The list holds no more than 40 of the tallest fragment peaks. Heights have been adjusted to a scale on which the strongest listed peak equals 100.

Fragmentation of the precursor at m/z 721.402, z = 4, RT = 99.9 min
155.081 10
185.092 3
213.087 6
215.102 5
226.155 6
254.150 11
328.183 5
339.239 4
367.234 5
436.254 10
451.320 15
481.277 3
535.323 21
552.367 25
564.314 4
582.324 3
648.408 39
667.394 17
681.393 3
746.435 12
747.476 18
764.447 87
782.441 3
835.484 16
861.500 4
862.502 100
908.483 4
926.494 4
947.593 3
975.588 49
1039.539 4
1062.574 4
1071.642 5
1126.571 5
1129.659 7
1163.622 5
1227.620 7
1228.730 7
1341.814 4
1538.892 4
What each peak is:
- y1 +K[+304.2071], 451.320
- y2 +T, 552.367
- y3 +D, 667.394
- y4 +P, 764.447
- y5 +A, 835.484
- y7 +GM[+15.9949], 1039.539
- y8 +S, 1126.571
- y9 +T, 1227.620
- b1 +[+304.2071]-M, 436.254
- b2 +V, 535.323
- b3 +L, 648.408
- b4 +V, 747.476
- b5 +D, 862.502
- b6 +L, 975.588
- b8 +PG, 1129.659
- b9 +V, 1228.730
- b10 +I, 1341.814
- y4-H2O, 746.435
- y8-CH4SO, 1062.574
- y9-CH4SO, 1163.622
- b12-H2O, 1538.892
- a6, 947.593
- internal PG, 155.081
- internal PD-CO, 185.092
- internal PD, 213.087
- internal VD, 215.102
- internal PGV, 254.150
- internal LPGV, 367.234
- internal PGVIN, 481.277
- internal PGVINT, 582.324
Interpretation: [+304.2071]-MVLVDLPGVINTVTSGM[+15.9949]APDTK[+304.2071] [99%]
Theoretical neutral mass: 2881.5790 Da
Intensity explained: 92%
Bonds covered: 17 of 21
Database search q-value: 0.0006
From protein: Dynamin-like GTPase OPA1, mitochondrial (Opa1, Q2TA68)
Protein's organism: Rattus norvegicus
Observed mass: 2881.579 Da
Order taken from the database: P7-G8, N11-V13, G16-M17

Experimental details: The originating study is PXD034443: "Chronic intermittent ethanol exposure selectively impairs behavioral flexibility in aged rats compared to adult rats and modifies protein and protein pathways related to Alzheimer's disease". Organism: Rattus norvegicus. Conditions of this sample: material: hippocampus; time: aged (70 weeks old at start); tmt mix: ethanol gavage and water gavage rats; fraction: 19. Digestion protease: trypsin. Instrument of acquisition: Q Exactive HF.